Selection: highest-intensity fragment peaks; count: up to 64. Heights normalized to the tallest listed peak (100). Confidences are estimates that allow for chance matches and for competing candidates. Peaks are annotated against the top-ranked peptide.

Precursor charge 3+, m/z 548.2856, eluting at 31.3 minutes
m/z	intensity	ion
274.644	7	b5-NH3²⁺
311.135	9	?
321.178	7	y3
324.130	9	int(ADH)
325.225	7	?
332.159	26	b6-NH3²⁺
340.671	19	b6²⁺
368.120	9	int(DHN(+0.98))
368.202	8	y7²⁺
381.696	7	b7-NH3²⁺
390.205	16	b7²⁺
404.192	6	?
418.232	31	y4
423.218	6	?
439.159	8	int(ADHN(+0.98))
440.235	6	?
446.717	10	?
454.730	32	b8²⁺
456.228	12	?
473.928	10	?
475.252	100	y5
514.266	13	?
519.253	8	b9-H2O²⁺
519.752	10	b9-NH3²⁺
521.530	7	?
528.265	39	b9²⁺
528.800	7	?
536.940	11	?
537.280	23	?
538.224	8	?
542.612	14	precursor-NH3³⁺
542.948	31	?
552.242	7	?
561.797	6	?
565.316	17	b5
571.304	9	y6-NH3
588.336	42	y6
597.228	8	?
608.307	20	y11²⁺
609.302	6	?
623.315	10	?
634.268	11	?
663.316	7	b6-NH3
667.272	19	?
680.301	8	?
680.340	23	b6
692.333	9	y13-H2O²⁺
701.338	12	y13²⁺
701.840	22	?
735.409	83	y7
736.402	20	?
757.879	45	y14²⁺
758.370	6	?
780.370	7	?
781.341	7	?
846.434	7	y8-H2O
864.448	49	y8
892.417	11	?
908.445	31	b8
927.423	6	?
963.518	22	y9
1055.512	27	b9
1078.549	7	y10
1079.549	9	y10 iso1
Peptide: KLADHN(+0.98)VEFIGPSSK
Probability correct: 99%
Could also be: n/a
Calculated mass: 1641.8362 Da
Mass error: -0.8 ppm
Intensity explained: 71%
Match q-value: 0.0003
Precursor neutral mass: 1641.835 Da
Order taken from the database: A3-D4, S13-K15

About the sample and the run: Sample origin: Adineta vaga. Experimental condition: material: whole animal soluble protein extract. The protease here was trypsin. Spectra were acquired on timsTOF Pro.